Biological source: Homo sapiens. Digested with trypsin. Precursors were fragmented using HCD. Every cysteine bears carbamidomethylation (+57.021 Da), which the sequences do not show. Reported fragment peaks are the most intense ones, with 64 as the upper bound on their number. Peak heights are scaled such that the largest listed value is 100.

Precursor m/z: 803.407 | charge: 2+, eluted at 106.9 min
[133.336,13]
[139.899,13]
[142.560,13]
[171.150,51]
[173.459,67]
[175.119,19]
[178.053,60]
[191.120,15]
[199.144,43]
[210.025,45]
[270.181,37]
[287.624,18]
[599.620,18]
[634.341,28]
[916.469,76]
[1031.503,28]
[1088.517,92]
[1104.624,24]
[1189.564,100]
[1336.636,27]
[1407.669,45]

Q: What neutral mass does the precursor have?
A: First m/z − 1.00728, then × 2: 1604.799 Da.

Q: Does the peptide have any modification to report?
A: No, none.

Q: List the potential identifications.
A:
1. VVAFTGDNPASLAGMR | almost certain

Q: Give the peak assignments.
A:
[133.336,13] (unassigned)
[139.899,13] (unassigned)
[142.560,13] (unassigned)
[171.150,51] (a2)
[173.459,67] (unassigned)
[175.119,19] (y1)
[178.053,60] (unassigned)
[191.120,15] (unassigned)
[199.144,43] (b2)
[210.025,45] (unassigned)
[270.181,37] (b3)
[287.624,18] (unassigned)
[599.620,18] (unassigned)
[634.341,28] (y6)
[916.469,76] (y9)
[1031.503,28] (y10)
[1088.517,92] (y11)
[1104.624,24] (unassigned)
[1189.564,100] (y12)
[1336.636,27] (y13)
[1407.669,45] (y14)

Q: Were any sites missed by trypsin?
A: Zero missed sites.